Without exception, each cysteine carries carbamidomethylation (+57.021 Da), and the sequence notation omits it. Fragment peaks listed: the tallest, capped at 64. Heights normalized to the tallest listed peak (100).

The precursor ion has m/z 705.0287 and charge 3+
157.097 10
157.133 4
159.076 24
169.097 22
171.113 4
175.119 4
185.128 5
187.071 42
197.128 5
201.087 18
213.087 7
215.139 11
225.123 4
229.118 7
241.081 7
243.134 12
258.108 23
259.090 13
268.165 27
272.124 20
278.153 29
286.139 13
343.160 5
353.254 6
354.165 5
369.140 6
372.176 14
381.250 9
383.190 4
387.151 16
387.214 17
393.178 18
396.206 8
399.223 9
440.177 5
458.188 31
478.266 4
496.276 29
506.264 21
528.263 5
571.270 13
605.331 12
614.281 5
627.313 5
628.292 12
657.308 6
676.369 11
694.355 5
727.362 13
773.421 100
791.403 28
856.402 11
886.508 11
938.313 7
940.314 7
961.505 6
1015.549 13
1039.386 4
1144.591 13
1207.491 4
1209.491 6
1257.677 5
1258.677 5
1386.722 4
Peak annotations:
| m/z | ion |
|---|---|
| 157.10 | GV internal |
| 157.13 | AI-CO internal |
| 159.08 | a2 |
| 169.10 | PA internal |
| 171.11 | IG internal |
| 185.13 | AI internal |
| 187.07 | b2 |
| 201.09 | AE internal |
| 215.14 | EI-CO internal |
| 225.12 | EI-H2O internal |
| 229.12 | VE internal |
| 241.08 | EE-H2O internal |
| 243.13 | EI internal |
| 258.11 | b3 |
| 259.09 | EE internal |
| 268.17 | PAV internal |
| 272.12 | AAE internal |
| 278.15 | y2 |
| 286.14 | GVE internal |
| 343.16 | AAEA internal |
| 354.17 | EIE-H2O internal |
| 369.14 | b4-H2O |
| 372.18 | EIE internal |
| 381.25 | LPAV internal |
| 387.15 | b4 |
| 387.21 | y7²⁺ |
| 393.18 | y3 |
| 399.22 | IGVE internal |
| 440.18 | b5-H2O |
| 458.19 | b5 |
| 496.28 | PAVID internal |
| 506.26 | y4 |
| 571.27 | b6 |
| 605.33 | y5 |
| 627.31 | PAVIDM internal |
| 628.29 | b7 |
| 676.37 | y6 |
| 727.36 | b8 |
| 773.42 | y7 |
| 856.40 | b9 |
| 886.51 | y8 |
| 1015.55 | y9 |
| 1144.59 | y10 |
| 1257.68 | y11 |
| 1258.68 | y11+i |
| 1386.72 | y12 |
Proposed sequence: DAAEAIGVEIEELPAVIDMK
Estimated confidence: very strong
Other possibilities: none found
PTMs: none
Molecular formula: C92H153N21O33S
Bonds covered: 17 of 19
Source protein: Carbon monoxide dehydrogenase, large subunit (coxL-1, Q5LT95)
Species: Ruegeria pomeroyi
Observed mass: 2112.064 Da
Residues whose order the peaks leave open: D1-A2, M19-K20

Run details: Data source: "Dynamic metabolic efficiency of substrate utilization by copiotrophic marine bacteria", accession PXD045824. The study's record names Alteromonas macleodii and Ruegeria pomeroyi DSS-3. Conditions of this sample: strain: DSS-3; material: cells; medium: acetate. Proteins were cut into peptides with trypsin. The peptides were measured on Orbitrap Fusion.